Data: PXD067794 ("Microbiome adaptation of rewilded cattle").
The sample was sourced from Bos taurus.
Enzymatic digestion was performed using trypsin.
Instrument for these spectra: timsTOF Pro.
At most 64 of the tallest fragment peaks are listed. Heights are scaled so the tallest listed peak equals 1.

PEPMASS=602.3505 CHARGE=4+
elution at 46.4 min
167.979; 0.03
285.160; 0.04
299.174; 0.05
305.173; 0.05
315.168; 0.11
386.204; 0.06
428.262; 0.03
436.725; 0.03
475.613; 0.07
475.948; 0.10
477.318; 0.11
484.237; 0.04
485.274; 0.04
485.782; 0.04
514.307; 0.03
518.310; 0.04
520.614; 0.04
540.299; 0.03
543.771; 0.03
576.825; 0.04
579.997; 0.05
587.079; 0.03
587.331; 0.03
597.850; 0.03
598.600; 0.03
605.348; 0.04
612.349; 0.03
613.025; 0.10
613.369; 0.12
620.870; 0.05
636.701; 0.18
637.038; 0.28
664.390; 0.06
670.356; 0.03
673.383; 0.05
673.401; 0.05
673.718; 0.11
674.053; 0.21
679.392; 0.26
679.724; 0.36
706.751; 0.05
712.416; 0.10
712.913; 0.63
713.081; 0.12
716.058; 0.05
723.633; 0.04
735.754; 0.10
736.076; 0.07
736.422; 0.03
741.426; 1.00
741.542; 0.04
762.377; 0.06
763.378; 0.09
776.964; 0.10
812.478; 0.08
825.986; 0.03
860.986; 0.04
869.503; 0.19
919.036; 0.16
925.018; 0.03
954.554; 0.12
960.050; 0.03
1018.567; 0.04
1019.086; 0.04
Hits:
1. AISVQAVNAKPSTADVTLLRPVR, 99%
PTMs: none
Molecular formula: C105H184N32O32
Theoretical neutral mass: 2405.3754 Da
Precursor error: -1.1 ppm
Bonds covered: 12 of 22
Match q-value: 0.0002
Taxon: Bos taurus
Peaks accounted for:
167.979; 0.03 n/a
285.160; 0.04 n/a
299.174; 0.05 internal-VQA
305.173; 0.05 n/a
315.168; 0.11 internal-SVQ
386.204; 0.06 internal-SVQA
428.262; 0.03 n/a
436.725; 0.03 n/a
475.613; 0.07 y13^3
475.948; 0.10 y13^3+i
477.318; 0.11 y8^2
484.237; 0.04 n/a
485.274; 0.04 n/a
485.782; 0.04 n/a
514.307; 0.03 n/a
518.310; 0.04 y14^3
520.614; 0.04 n/a
540.299; 0.03 n/a
543.771; 0.03 n/a
576.825; 0.04 n/a
579.997; 0.05 y16^3
587.079; 0.03 n/a
587.331; 0.03 n/a
597.850; 0.03 precursor-H2O^4
598.600; 0.03 n/a
605.348; 0.04 n/a
612.349; 0.03 y11-NH3^2
613.025; 0.10 y17^3
613.369; 0.12 n/a
620.870; 0.05 y11^2
636.701; 0.18 y18^3
637.038; 0.28 y18^3+i
664.390; 0.06 y12^2
670.356; 0.03 n/a
673.383; 0.05 n/a
673.401; 0.05 n/a
673.718; 0.11 n/a
674.053; 0.21 n/a
679.392; 0.26 b20^3
679.724; 0.36 b20^3+i
706.751; 0.05 n/a
712.416; 0.10 y20^3
712.913; 0.63 y13^2
713.081; 0.12 n/a
716.058; 0.05 n/a
723.633; 0.04 n/a
735.754; 0.10 n/a
736.076; 0.07 n/a
736.422; 0.03 n/a
741.426; 1.00 y21^3
741.542; 0.04 n/a
762.377; 0.06 n/a
763.378; 0.09 n/a
776.964; 0.10 y14^2
812.478; 0.08 y15^2
825.986; 0.03 n/a
860.986; 0.04 y16-NH3^2
869.503; 0.19 y16^2
919.036; 0.16 y17^2
925.018; 0.03 n/a
954.554; 0.12 y18^2
960.050; 0.03 n/a
1018.567; 0.04 b20^2
1019.086; 0.04 n/a